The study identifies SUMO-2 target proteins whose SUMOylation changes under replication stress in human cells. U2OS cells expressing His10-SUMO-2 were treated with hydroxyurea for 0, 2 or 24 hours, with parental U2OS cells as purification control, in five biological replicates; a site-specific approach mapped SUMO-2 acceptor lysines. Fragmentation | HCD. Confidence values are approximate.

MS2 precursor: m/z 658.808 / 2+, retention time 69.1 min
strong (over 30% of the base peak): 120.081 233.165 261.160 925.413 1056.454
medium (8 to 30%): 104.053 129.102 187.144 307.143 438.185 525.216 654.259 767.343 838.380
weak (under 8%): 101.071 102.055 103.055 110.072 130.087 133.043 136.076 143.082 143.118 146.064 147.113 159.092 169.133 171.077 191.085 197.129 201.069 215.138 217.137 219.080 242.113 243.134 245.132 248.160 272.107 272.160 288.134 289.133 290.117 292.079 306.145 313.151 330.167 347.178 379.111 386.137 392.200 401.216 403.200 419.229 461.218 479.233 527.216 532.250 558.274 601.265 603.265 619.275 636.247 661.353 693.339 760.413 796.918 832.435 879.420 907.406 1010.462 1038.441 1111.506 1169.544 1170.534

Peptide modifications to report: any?
Yes, as follows: carbamidomethylation on C10.

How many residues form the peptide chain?
It contains 11 residues.

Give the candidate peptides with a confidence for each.
FLMSALESMC(+57.02)K, 99%

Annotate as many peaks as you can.
- immonium E, 102.055
- immonium M, 104.053
- immonium F, 120.081
- y1-H2O, 129.102
- y1-NH3, 130.087
- immonium C(cam), 133.043
- y1, 147.113
- int. MS-CO, 191.085
- int. MS-H2O, 201.069
- int. LE-CO, 215.138
- int. LM-CO, 217.137
- int. MS, 219.080
- a2, 233.165
- int. LE, 243.134
- int. LM, 245.132
- b2, 261.160
- int. SAL, 272.160
- y2-H2O, 289.133
- y2-NH3, 290.117
- int. MC(+57.02), 292.079
- y2, 307.143
- int. LES, 330.167
- int. SMC(+57.02), 379.111
- b3, 392.200
- int. LMSA, 403.200
- y3, 438.185
- b4-H2O, 461.218
- b4, 479.233
- y4, 525.216
- y5-H2O, 636.247
- y5, 654.259
- y6, 767.343
- y7, 838.380
- b8, 879.420
- y8-H2O, 907.406
- y8, 925.413
- b9, 1010.462
- y9-H2O, 1038.441
- y9, 1056.454
- y10, 1169.544

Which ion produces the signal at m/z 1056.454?
The signal at m/z 1056.454 corresponds to y9, namely the last 9 residues (MSALESMCK), charge 1+.